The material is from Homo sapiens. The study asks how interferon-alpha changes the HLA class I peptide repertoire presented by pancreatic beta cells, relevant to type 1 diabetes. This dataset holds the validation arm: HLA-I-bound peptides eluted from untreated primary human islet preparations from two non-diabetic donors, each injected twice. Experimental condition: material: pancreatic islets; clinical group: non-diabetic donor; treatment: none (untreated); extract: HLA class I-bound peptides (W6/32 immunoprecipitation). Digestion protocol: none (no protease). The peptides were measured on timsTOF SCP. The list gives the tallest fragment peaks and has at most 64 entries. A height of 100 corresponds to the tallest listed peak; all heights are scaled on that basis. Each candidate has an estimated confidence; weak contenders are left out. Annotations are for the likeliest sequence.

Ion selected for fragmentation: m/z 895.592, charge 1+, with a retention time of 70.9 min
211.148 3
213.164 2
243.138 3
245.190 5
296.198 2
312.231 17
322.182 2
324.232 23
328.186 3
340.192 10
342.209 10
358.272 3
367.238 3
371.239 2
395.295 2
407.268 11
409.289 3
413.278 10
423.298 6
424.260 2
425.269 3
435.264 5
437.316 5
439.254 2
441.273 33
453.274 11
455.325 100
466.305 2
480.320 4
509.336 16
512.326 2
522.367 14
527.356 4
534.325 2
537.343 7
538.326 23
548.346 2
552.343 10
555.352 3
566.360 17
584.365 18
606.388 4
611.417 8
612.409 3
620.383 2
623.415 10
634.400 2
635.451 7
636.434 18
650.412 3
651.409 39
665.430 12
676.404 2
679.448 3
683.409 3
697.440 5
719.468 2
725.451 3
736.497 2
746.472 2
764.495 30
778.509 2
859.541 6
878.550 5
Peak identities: 211.148 is int. PL; 213.164 is int. VI; 243.138 is int. IE; 245.190 is y(2); 312.231 is b(3); 322.182 is int. IEP-H2O; 324.232 is int. PLL; 340.192 is int. IEP; 342.209 is int. VIE; 358.272 is y(3); 413.278 is a(4); 437.316 is y(4)-H2O; 439.254 is int. VIEP; 441.273 is b(4); 453.274 is int. IEPL; 455.325 is y(4); 538.326 is b(5); 566.360 is y(5)-H2O; 584.365 is y(5); 623.415 is a(6); 651.409 is b(6); 679.448 is y(6)-H2O; 736.497 is a(7); 764.495 is b(7); 778.509 is y(7)-H2O
Candidates:
1) VVIEPLLI (prob. 0.99)
Modified residues: none
Molecular formula: C44H78N8O11
Theoretical neutral mass: 894.5790 Da
Intensity explained: 66%
Cleavages seen: 5 of 7
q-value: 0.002
Taxon: Homo sapiens
Precursor neutral mass: 894.585 Da
Residues the ladder does not order: V1-I3